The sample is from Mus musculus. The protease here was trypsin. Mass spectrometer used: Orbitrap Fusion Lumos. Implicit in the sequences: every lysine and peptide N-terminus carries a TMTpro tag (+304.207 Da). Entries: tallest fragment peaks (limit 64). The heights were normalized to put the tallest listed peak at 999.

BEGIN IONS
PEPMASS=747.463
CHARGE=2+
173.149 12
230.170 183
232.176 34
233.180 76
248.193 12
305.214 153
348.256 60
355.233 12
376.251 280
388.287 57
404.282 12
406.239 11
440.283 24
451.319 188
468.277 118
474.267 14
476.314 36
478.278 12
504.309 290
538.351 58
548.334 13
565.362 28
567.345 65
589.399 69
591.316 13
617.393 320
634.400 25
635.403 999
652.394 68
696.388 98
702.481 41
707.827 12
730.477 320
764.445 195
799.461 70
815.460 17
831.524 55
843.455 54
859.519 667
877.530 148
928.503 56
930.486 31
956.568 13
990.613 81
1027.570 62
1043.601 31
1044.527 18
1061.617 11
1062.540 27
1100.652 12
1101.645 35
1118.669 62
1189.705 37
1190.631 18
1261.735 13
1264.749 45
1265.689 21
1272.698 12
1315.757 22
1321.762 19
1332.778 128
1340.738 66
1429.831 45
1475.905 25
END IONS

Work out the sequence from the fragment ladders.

Charge 2+ and m/z 747.463 put the neutral mass of the precursor at 1492.911 Da.

y series, C-terminal end first, starting from the mass of water plus a proton (19.018):
y1 451.319: +432.301 = K(+304.21)
y2 538.351: +87.032 = S
y3 635.403: +97.052 = P
y4 764.445: +129.042 = E
y5 877.530: +113.085 = L/I
y6 990.613: +113.083 = L/I
y7 1118.669: +128.056 = Q
Beyond the last y ion, up to the whole peptide (MH+): 375.25 = A with the terminal +304.21

b ladder from the N-terminus, baseline proton = 1.007:
b1 376.251: +375.244 = A with the terminal +304.21
b2 504.309: +128.058 = Q
b3 617.393: +113.084 = L/I
b4 730.477: +113.084 = L/I
b5 859.519: +129.042 = E
b6 956.568: +97.049 = P
b7 1043.601: +87.033 = S
From the end of the b ladder to the whole peptide (MH+, less water): 432.31 = K(+304.21)

We match the spectrum to AQLLEPSK, calculated mass 1492.911 Da. Caveat: nothing in these steps tells L from I.

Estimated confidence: very high
Ion assignments: 451.319 y1 | 538.351 y2 | 635.403 y3 | 764.445 y4 | 877.530 y5 | 990.613 y6 | 1118.669 y7 | 376.251 b1 | 504.309 b2 | 617.393 b3 | 730.477 b4 | 859.519 b5 | 956.568 b6 | 1043.601 b7 | 1100.652 y7-H2O | 1101.645 y7-NH3 | 348.256 a1 | 476.314 a2 | 589.399 a3 | 702.481 a4 | 831.524 a5 | 355.233 internal QLL | 305.214 tag ion